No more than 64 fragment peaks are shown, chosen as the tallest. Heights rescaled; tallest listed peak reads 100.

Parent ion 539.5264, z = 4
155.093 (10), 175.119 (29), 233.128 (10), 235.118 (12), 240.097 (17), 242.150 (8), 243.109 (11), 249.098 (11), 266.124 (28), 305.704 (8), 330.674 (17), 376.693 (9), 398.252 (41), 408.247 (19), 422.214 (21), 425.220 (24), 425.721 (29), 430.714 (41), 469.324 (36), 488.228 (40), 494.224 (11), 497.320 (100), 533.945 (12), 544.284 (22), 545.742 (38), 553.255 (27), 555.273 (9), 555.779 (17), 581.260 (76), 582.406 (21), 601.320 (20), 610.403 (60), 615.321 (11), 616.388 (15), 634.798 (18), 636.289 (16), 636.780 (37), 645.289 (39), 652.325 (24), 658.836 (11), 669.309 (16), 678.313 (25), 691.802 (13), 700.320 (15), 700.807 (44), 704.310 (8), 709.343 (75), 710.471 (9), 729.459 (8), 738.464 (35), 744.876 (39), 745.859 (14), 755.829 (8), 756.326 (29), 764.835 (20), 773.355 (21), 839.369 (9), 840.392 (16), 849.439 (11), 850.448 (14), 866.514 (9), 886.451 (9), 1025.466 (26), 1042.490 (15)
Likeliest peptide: K[Formyl]IQVLQQQADDAEERAER
Match confidence: low, 40%
Other contenders: [Formyl]-KIQVLQQQADDAEERAER - low, 40%; none of these - very low, 20%
Observed mass: 2154.076 Da
Fragment ions under the best match:
y1	175.119
b5^2	305.704
y5^2	330.674
y7^2	430.714
y8^2	488.228
y9^2	545.742
y10^2	581.260
b5	610.403
y11-18^2	636.289
y11-17^2	636.780
y11^2	645.289
y12-18^2	700.320
y12-17^2	700.807
y13-17^2	764.835
y13^2	773.355
b7	866.514

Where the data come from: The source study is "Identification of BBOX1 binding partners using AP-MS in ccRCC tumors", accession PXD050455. The biological source of the sample is Homo sapiens. Sample details: material: cell-derived xenograft tumor; extract: HA-agarose immunoprecipitate, tryptic digest. Cleaved with trypsin. Instrument: Q Exactive HF; fragmentation: HCD.